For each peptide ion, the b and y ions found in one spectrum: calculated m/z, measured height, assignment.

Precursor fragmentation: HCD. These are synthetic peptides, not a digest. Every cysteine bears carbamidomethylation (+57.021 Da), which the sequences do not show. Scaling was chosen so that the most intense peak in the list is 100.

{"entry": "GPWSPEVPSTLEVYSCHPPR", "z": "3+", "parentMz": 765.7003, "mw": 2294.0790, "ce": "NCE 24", "mz_array": [155.081, 175.119, 272.172, 341.161, 369.224, 428.193, 525.246, 666.314, 679.830, 723.346, 753.346, 753.357, 771.872, 821.406, 885.928, 916.409, 934.454, 963.938, 977.970, 1071.010, 1144.520, 1542.737, 1542.747], "intensity_array": [7, 4, 1, 16, 8, 24, 1, 1, 1, 1, 5, 5, 24, 6, 3, 3, 100, 1, 36, 8, 1, 4, 4], "assignment": ["b2", "y1", "y2", "b3", "y3", "b4", "b5", "y5", "y11^2", "y12^2", "y6", "b7", "y13^2", "y14^2", "y15^2", "y7", "y16^2", "b17^2", "y17^2", "y18^2", "y9", "y13", "b14"]}

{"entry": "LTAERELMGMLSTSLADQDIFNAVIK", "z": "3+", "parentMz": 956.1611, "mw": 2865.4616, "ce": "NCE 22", "mz_array": [147.113, 215.139, 260.197, 359.265, 430.302, 501.258, 524.295, 544.345, 566.778, 581.809, 623.320, 666.836, 673.869, 691.414, 700.362, 717.360, 717.385, 760.876, 767.909, 804.498, 811.425, 813.446, 817.418, 852.937, 867.967, 910.450, 919.525, 944.487, 961.998, 974.479, 1001.508, 1031.993, 1047.583, 1088.535, 1132.549, 1162.610, 1233.647, 1245.633, 1254.609, 1304.143, 1332.665, 1346.731, 1360.685, 1433.713, 1520.745, 1534.811, 1621.843], "intensity_array": [35, 2, 52, 36, 18, 5, 7, 31, 23, 4, 31, 24, 13, 55, 5, 12, 12, 18, 8, 21, 9, 15, 14, 35, 10, 17, 50, 73, 4, 14, 10, 17, 23, 13, 26, 98, 100, 29, 18, 11, 11, 25, 9, 24, 7, 6, 8], "assignment": ["y1", "b2", "y2", "y3", "y4", "b9^2", "y9^2", "y5", "b10^2", "y10^2", "b11^2", "b12^2", "y12^2", "y6", "b6", "b13^2", "y13^2", "b14^2", "y14^2", "y7", "y15^2", "b7", "b15^2", "b16^2", "y16^2", "b17^2", "y8", "b8", "y18^2", "b18^2", "b9", "b19^2", "y9", "b20^2", "b10", "y10", "y11", "b11", "b23^2", "b24^2", "b12", "y12", "b25^2", "b13", "b14", "y14", "y15"]}

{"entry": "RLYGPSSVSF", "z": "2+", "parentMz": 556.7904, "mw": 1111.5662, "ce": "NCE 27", "mz_array": [166.086, 253.118, 270.192, 337.685, 352.187, 381.201, 430.735, 433.256, 474.251, 490.277, 623.304, 674.362, 680.325, 761.394, 860.462, 947.495], "intensity_array": [53, 88, 2, 1, 2, 3, 2, 5, 19, 6, 2, 10, 2, 43, 100, 32], "assignment": ["y1", "y2", "b2", "b6^2", "y3", "b7^2", "b8^2", "b3", "b9^2", "b4", "y6", "b6", "y7", "b7", "b8", "b9"]}

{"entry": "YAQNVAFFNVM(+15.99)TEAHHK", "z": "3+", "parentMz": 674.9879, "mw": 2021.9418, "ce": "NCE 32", "mz_array": [147.113, 235.108, 284.172, 361.683, 363.166, 421.231, 435.200, 477.209, 484.735, 492.268, 541.756, 576.278, 615.290, 621.310, 647.315, 688.824, 722.358, 724.343, 773.877, 794.383, 830.899, 869.393, 870.396, 894.928, 930.446, 941.452, 968.462, 1055.495, 1082.505, 1229.573, 1301.598, 1376.642, 1447.679, 1546.747], "intensity_array": [21, 86, 68, 3, 47, 40, 19, 30, 16, 46, 26, 30, 67, 29, 12, 50, 81, 100, 26, 10, 33, 95, 35, 12, 6, 3, 40, 8, 54, 45, 3, 26, 20, 4], "assignment": ["y1", "b2", "y2", "y6^2", "b3", "y3", "y7^2", "b4", "y8^2", "y4", "y9^2", "b5", "y10^2", "y5", "b6", "y11^2", "y6", "y12^2", "y13^2", "b7", "y14^2", "y7", "b15^2", "y15^2", "y16^2", "b8", "y8", "b9", "y9", "y10", "b11", "y11", "y12", "y13"]}